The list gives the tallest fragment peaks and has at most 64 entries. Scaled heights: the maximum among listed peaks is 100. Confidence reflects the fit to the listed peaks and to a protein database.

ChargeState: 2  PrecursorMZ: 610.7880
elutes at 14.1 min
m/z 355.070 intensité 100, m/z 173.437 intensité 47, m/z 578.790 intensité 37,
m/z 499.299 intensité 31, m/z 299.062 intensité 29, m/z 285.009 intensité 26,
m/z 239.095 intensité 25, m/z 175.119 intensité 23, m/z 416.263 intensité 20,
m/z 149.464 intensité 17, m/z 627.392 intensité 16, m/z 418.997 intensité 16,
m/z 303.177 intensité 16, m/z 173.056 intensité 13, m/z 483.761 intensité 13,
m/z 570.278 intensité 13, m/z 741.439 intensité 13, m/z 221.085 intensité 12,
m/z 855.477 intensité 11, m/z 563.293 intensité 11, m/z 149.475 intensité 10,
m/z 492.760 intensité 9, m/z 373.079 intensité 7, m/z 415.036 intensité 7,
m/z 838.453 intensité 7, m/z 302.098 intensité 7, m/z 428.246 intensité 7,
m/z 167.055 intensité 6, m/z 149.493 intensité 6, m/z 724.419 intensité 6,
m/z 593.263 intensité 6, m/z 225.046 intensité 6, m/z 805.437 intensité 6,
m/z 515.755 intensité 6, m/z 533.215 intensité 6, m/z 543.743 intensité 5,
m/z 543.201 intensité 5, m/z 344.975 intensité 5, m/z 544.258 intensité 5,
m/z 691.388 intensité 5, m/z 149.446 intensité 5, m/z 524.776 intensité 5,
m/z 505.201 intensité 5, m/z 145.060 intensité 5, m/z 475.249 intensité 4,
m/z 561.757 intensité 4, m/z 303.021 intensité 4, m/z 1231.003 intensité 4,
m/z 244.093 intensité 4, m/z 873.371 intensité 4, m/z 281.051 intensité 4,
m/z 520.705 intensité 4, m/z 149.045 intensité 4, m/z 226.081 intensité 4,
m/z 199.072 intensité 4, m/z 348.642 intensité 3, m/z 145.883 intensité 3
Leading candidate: GDENNKM(ox)LQR, probability 99%
Chemical formula: C47H81N17O19S
Theoretical neutral mass: 1219.5615 Da
Mass error: -0.1 ppm
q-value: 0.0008
Taxon: Clostridioides difficile
Measured neutral mass: 1219.561 Da
Order not shown by the fragments: G1-D2
Marked peaks:
m/z 355.070 intensité 100 ?, m/z 173.437 intensité 47 ?, m/z 578.790 intensité 37 precursor-CH4SO²⁺,
m/z 499.299 intensité 31 y4-CH4SO, m/z 299.062 intensité 29 ?, m/z 285.009 intensité 26 ?,
m/z 239.095 intensité 25 ?, m/z 175.119 intensité 23 y1, m/z 416.263 intensité 20 y3,
m/z 149.464 intensité 17 ?, m/z 627.392 intensité 16 y5-CH4SO, m/z 418.997 intensité 16 ?,
m/z 303.177 intensité 16 y2, m/z 173.056 intensité 13 b2, m/z 483.761 intensité 13 ?,
m/z 570.278 intensité 13 ?, m/z 741.439 intensité 13 y6-CH4SO, m/z 221.085 intensité 12 ?,
m/z 855.477 intensité 11 y7-CH4SO, m/z 563.293 intensité 11 y4, m/z 149.475 intensité 10 ?,
m/z 492.760 intensité 9 ?, m/z 373.079 intensité 7 ?, m/z 415.036 intensité 7 ?,
m/z 838.453 intensité 7 ?, m/z 302.098 intensité 7 b3, m/z 428.246 intensité 7 ?,
m/z 167.055 intensité 6 ?, m/z 149.493 intensité 6 ?, m/z 724.419 intensité 6 ?,
m/z 593.263 intensité 6 ?, m/z 225.046 intensité 6 ?, m/z 805.437 intensité 6 y6,
m/z 515.755 intensité 6 y8-H2O²⁺, m/z 533.215 intensité 6 ?, m/z 543.743 intensité 5 ?,
m/z 543.201 intensité 5 ?, m/z 344.975 intensité 5 ?, m/z 544.258 intensité 5 ?,
m/z 691.388 intensité 5 y5, m/z 149.446 intensité 5 ?, m/z 524.776 intensité 5 ?,
m/z 505.201 intensité 5 ?, m/z 145.060 intensité 5 a2, m/z 475.249 intensité 4 ?,
m/z 561.757 intensité 4 ?, m/z 303.021 intensité 4 ?, m/z 1231.003 intensité 4 ?,
m/z 244.093 intensité 4 ?, m/z 873.371 intensité 4 ?, m/z 281.051 intensité 4 ?,
m/z 520.705 intensité 4 ?, m/z 149.045 intensité 4 ?, m/z 226.081 intensité 4 ?,
m/z 199.072 intensité 4 ?, m/z 348.642 intensité 3 ?, m/z 145.883 intensité 3 ?

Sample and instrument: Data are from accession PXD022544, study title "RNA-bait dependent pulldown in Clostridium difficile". In terms of species, the sample is from Clostridioides difficile 630. Experimental condition: strain: 630; material: cell lysate; extract: RNA-bait pull-down eluate (streptavidin beads). For digestion, trypsin was used. These are HCD spectra acquired on Orbitrap Fusion.